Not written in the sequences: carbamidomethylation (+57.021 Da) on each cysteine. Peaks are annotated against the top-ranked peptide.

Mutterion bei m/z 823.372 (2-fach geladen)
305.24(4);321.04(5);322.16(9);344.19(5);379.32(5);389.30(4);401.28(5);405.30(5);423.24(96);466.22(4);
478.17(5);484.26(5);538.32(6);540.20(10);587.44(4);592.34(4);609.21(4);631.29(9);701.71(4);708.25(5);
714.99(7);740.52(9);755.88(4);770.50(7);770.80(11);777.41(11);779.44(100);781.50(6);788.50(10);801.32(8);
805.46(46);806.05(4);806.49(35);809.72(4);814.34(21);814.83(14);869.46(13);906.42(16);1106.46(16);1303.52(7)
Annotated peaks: 540.20 is y4, 740.52 is y6, 869.46 is y7, 1303.52 is y11, 777.41 is b7, 389.30 is b7^2, 906.42 is b8, 1106.46 is b10, 484.26 is b5-NH3, 631.29 is b6-NH3, 814.34 is parent-H2O^2
Assignment: RGEASFEEAETTYR - good, 90%
Modifications: none
Calculated monoisotopic mass: 1644.7380 Da
Bonds covered: 4 of 13
Source protein: MSP domain-containing protein (AB1Y20_013038, A0AB34IKE5)
Location: 49-62
Protein's organism: Prymnesium parvum
Precursor neutral mass: 1644.729 Da
Stretches of unproven order: R1-E3, A4-E7, A9-E10, T11-R14

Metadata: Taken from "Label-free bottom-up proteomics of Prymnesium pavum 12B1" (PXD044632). Sample organism: Prymnesium parvum. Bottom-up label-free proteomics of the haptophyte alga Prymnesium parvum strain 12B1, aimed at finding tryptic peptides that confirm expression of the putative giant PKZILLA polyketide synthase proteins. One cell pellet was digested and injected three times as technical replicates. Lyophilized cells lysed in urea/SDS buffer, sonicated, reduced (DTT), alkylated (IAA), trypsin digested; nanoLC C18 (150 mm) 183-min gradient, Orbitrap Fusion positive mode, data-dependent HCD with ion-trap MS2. The sample: strain: 12B1; material: lyophilized cell pellet; extract: tryptic peptides (urea/SDS lysate). Digestion was done with trypsin. The spectra come from Orbitrap Fusion, and fragmentation was by CID. Fragment tolerance: 0.5 m/z.